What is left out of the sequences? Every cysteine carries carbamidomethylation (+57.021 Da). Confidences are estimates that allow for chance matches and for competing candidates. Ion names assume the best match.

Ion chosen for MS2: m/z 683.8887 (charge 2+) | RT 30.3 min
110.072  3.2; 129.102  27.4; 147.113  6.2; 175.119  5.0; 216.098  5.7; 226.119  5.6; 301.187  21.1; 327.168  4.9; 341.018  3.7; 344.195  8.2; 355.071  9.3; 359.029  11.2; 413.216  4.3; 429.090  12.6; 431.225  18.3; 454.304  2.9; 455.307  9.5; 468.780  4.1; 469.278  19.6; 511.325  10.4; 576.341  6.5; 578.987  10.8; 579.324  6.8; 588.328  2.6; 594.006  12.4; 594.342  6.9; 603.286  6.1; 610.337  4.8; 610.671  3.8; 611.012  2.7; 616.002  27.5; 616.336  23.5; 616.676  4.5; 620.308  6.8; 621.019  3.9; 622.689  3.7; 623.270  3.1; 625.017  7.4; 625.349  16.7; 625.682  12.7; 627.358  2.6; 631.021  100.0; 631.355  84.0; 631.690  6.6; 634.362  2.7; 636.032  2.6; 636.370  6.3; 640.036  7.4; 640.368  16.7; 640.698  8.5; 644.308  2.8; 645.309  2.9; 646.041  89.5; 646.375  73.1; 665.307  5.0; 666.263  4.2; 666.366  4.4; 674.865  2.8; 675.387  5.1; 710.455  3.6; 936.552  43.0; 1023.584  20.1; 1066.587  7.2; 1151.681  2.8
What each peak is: {"147.11": "y1", "301.19": "y3", "511.33": "y5", "710.46": "y7", "936.55": "y9", "468.78": "y9^2+", "1023.58": "y10", "1151.68": "y11", "576.34": "y11^2+", "216.10": "b2", "344.20": "b3", "431.23": "b4", "1066.59": "b10", "129.10": "y1-H2O", "327.17": "b3-NH3", "413.22": "b4-H2O"}
Matches:
#1 TNKSPEAKPLPGK [0.99]
Modified residues: none; Precursor error: +0.9 ppm; Bonds covered: 7 of 12; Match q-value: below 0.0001; Order not fixed by the main ion series: T1-N2, P5-E6, A7-K8, P9-L10, P11-G12

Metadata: The sample material stems from Homo sapiens. Whole cell lysates pulled down with anti-Flag affinity gel; eluates run on SDS-PAGE, Coomassie-stained, all bands excised and in-gel digested; LC-MS/MS on Q Exactive HF; proteins searched against human UniProt at 1% FDR. Peptides were generated by digestion with trypsin. Spectra were acquired by HCD fragmentation; the instrument was Q Exactive HF.